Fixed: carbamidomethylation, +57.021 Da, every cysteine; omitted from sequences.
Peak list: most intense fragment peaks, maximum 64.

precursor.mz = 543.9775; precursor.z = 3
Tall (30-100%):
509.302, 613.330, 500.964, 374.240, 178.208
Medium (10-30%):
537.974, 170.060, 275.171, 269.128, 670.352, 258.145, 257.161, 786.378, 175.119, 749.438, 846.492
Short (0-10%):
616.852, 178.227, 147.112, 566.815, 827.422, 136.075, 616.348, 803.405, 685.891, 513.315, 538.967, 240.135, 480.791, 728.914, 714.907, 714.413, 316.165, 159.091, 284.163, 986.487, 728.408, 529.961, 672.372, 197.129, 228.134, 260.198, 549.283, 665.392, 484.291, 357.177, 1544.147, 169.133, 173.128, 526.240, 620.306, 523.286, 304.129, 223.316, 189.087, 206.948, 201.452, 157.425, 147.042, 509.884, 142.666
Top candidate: ELRVDGPPPRPQLR (fairly confident)
Molecular formula: C71H120N24O20
Monoisotopic mass: 1628.9111 Da
Intensity explained: 52%
Bonds covered: 7 of 13
Cleavage: one end was not made by the enzyme
Fragment matches: 175.119 -> y1, 513.315 -> y4, 257.161 -> y4^2+, 480.791 -> y8^2+, 509.302 -> y9^2+, 566.815 -> y10^2+, 616.348 -> y11^2+, 500.964 -> y13^3+, 613.330 -> b5, 670.352 -> b6, 728.408 -> b13^2+, 749.438 -> y6-NH3, 846.492 -> y7-NH3, 685.891 -> y12-NH3^2+, 537.974 -> precursor-H2O^3+, 484.291 -> internal-LRVD, 616.852 -> y11^2+ M+1, 728.914 -> b13^2+ M+1

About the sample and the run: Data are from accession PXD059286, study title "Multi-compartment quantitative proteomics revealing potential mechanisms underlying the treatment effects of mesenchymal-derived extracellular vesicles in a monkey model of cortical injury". Sample source (organism): Macaca mulatta. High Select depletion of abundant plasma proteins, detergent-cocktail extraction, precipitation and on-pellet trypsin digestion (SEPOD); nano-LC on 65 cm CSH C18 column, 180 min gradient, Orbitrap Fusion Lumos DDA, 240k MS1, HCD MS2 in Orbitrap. The protease used was trypsin. Mass spectrometer Orbitrap Fusion Lumos, fragmentation HCD.